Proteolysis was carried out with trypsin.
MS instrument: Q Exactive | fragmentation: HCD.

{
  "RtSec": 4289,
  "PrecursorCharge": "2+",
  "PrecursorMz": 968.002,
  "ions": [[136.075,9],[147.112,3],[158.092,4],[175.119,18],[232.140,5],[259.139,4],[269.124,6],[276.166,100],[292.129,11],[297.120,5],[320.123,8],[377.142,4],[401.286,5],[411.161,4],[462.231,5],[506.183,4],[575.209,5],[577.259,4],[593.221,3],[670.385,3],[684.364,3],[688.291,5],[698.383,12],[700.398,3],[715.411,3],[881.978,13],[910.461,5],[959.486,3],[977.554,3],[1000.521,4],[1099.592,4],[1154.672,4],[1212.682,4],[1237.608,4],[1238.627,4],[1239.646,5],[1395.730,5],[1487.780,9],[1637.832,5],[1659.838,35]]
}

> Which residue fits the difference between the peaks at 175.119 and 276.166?
gap=101.047; residue=threonine (T); residue mass=101.048

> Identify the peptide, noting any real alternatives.
1) [Carbamidomethyl]-DFGESLLVYRPPIDTR (prob. 85%)

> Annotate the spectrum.
  136.075 immonium Y
  158.092 y1-NH3+
  175.119 y1+
  259.139 y2-NH3+
  276.166 y2+
  292.129 a2+
  320.123 b2+
  377.142 b3+
  506.183 b4+
  575.209 b5-H2O+
  593.221 b5+
  688.291 b6-H2O+
  698.383 y6+
  715.411 y12++
  881.978 y15++
  959.486 precursor-NH3++
  1000.521 y8-NH3+
  1099.592 y9-NH3+
  1212.682 y10-NH3+
  1659.838 b14+

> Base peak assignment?
The identity of the m/z 276.166 peak is y2+: the last 2 residues (TR), charge 1+.

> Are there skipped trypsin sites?
The peptide contains none.